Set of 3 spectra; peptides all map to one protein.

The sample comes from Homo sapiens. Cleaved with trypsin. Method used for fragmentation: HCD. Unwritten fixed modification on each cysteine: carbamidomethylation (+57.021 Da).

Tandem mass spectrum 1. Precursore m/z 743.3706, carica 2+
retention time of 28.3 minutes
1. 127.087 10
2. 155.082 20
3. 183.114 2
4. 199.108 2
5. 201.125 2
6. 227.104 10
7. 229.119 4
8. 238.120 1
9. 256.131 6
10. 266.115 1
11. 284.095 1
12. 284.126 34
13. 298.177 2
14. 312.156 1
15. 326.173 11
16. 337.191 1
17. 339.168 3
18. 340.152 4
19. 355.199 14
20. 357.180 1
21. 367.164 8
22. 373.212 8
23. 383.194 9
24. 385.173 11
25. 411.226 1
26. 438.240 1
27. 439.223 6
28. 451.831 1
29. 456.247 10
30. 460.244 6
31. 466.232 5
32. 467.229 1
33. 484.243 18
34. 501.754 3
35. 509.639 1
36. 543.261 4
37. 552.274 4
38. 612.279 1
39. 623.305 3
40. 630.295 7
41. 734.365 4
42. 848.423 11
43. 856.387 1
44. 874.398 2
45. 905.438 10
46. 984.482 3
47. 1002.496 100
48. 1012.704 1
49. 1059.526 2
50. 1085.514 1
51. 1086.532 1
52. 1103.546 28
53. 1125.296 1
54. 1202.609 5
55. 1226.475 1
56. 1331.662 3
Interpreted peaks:
ion	m/z
a2	127.087
b2	155.082
internal VT-H2O	183.114
internal TP	199.108
internal VT	201.125
internal PE	227.104
internal EV	229.119
a3	256.131
b3-H2O	266.115
b3	284.126
internal VTP	298.177
internal PEV	326.173
y3-H2O	355.199
y3	373.212
b4	383.194
a5	456.247
y4	460.244
b5-H2O	466.232
b5	484.243
y10++	501.754
internal PGPGAY	543.261
y11++	552.274
y5	623.305
p-H2O++	734.365
y8	848.423
y9	905.438
y10-H2O	984.482
y10	1002.496
y11-NH3	1086.532
y11	1103.546
y12	1202.609
y13	1331.662
Peptide: GPEVTPGPGAYSPEK (0.99)

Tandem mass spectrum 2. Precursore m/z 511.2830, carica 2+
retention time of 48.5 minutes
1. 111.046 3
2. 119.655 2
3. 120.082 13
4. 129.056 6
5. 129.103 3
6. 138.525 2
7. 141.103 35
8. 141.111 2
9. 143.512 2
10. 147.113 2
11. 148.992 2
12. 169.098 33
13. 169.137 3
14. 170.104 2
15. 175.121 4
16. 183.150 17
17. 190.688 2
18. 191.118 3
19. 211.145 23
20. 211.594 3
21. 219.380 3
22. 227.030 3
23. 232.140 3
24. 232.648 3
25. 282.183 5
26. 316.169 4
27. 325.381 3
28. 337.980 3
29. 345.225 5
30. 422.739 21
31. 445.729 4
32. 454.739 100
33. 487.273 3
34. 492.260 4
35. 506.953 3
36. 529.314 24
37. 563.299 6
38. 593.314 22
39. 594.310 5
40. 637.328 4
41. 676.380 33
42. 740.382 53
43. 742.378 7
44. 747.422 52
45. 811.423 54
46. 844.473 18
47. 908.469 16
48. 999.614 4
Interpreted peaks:
ion	m/z
imm(F)	120.082
internal PA-CO	141.103
internal PA	169.098
internal PA isotope	170.104
y1	175.121
a2	183.150
b2	211.145
y2	232.140
b3	282.183
internal PAF	316.169
y3	345.225
y8-CH4SO++	422.739
y8-H2O++	445.729
y8++	454.739
y4	492.260
y5-CH4SO	529.314
y5	593.314
y6-CH4SO	676.380
y6	740.382
y7-CH4SO	747.422
y7	811.423
y8-CH4SO	844.473
y8	908.469
Peptide: LPAFTM[+15.9949]LGR (0.99)

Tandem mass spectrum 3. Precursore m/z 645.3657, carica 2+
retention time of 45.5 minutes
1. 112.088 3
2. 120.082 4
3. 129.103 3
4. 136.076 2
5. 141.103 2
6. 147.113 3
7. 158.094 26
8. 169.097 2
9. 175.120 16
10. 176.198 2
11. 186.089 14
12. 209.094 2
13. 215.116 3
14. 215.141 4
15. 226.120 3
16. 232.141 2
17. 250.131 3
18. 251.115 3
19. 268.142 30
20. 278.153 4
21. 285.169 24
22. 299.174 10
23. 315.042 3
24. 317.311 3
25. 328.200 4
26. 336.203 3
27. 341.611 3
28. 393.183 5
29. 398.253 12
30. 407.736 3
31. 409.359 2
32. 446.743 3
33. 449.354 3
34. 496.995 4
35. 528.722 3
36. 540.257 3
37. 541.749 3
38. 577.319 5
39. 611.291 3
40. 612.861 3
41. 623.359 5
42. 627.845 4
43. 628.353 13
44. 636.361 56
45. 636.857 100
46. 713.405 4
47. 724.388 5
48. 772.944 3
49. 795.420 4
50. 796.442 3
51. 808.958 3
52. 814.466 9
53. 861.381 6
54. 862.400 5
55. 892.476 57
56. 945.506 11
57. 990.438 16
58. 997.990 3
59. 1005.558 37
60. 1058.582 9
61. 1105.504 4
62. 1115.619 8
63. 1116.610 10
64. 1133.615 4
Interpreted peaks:
ion	m/z
imm(R-NH3)	112.088
imm(F)	120.082
internal PA-CO	141.103
y1-NH3	158.094
internal PA	169.097
y1	175.120
y2-NH3	215.116
y2	232.141
b2-NH3	268.142
b2	285.169
y3-NH3	328.200
b3	398.253
b7++	407.736
y8++	446.743
y5	577.319
p-H2O++	636.361
p-NH3++	636.857
b6	713.405
y6	724.388
y7	795.420
b7-H2O	796.442
b7	814.466
y8	892.476
b8	945.506
y9	1005.558
b9	1058.582
b10	1115.619
Peptide: QRLPAFTMLGR (0.98)

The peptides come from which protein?
Protein CIMAP1D (CIMAP1D, Q3SX64).

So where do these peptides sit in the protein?
GPEVTPGPGAYSPEK (117-131), QRLPAFTMLGR (217-227), LPAFTMLGR (219-227).

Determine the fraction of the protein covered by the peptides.
9% coverage, from 26 of 289 residues.